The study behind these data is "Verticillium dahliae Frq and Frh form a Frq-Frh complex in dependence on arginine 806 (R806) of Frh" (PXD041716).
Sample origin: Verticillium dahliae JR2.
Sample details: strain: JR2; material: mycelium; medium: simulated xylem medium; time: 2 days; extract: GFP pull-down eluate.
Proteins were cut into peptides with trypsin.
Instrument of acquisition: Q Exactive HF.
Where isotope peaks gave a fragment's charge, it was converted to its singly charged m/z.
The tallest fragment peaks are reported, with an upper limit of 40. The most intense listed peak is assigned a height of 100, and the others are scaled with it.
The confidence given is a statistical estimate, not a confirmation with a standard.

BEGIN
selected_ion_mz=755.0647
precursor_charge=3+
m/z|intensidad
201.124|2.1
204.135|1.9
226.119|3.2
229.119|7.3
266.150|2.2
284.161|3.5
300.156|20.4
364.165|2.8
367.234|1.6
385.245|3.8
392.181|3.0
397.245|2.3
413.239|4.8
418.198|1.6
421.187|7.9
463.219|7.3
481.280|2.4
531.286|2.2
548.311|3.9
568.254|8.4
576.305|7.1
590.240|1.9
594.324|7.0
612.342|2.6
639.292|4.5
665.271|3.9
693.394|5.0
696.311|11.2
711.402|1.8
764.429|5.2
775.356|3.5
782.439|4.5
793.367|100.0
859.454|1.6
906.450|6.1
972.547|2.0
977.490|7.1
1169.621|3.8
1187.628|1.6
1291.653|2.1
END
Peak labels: 204.135 = y_2 +GK, 364.165 = y_3 +C[Carbamidomethyl], 421.187 = y_4 +G, 568.254 = y_5 +F, 639.292 = y_6 +A, 696.311 = y_7 +G, 793.367 = y_8 +P, 906.450 = y_9 +I, 977.490 = y_10 +A, 1291.653 = y_14, 229.119 = b_2 +LD, 300.156 = b_3 +A, 413.239 = b_4 +L, 576.305 = b_5 +Y, 859.454 = b_8 +PSV, 972.547 = b_9 +L, 1187.628 = b_12 +GGT, 1169.621 = b_12-H2O, 201.124 = a_2, 385.245 = a_4, 548.311 = a_5, 226.119 = internal PGA, 266.150 = internal PSV-H2O, 284.161 = internal PSV, 397.245 = internal PSVL, 463.219 = internal DALY, 590.240 = internal PGAFGC[Carbamidomethyl]
Hits:
1. LDALYPSVLGGTVAIPGAFGC[Carbamidomethyl]GK (confident, 99%)
Intensity explained: 84%
Specificity: one end was not made by the enzyme